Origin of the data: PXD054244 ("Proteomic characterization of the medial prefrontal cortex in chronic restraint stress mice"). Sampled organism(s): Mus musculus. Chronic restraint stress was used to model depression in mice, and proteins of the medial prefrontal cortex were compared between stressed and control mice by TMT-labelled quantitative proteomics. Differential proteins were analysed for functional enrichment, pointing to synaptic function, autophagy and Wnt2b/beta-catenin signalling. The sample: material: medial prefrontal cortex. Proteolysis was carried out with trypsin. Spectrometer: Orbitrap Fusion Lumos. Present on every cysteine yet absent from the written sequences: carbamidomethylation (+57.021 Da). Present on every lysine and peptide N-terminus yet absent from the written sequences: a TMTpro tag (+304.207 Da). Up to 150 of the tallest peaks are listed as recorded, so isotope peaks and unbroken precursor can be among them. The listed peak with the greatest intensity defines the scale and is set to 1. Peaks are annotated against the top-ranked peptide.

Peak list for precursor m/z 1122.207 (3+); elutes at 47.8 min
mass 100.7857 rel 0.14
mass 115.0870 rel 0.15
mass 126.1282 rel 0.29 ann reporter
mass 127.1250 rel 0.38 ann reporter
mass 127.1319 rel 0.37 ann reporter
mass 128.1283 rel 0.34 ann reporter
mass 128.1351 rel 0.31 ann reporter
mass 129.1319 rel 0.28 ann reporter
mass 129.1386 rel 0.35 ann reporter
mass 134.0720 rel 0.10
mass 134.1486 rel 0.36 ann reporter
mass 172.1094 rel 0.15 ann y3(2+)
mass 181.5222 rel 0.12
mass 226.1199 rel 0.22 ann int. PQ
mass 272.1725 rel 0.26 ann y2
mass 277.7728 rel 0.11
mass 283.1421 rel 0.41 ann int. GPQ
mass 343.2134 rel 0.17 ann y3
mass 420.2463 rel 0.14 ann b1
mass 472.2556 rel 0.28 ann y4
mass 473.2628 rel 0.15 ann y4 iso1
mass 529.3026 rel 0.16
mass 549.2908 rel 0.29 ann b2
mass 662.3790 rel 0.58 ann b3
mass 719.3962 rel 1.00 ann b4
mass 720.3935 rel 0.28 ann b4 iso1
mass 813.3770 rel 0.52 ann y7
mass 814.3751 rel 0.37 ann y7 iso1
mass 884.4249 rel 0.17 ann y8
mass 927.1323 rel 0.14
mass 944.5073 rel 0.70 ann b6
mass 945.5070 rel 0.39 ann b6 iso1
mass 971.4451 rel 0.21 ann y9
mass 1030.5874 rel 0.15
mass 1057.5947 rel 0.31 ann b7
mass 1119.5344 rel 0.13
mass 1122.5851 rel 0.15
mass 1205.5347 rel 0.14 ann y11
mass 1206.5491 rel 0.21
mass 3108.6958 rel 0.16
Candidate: DELGPQLLTPGQMGDSSESFSAPEDEAPR
Confidence: 0.90
Mods: only the fixed ones
Bonds covered: 13 of 28
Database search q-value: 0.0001
Precursor neutral mass: 3363.599 Da
Residues the ladder does not order: P5-Q6, L8-E18, S19-F20, P23-D25, P28-R29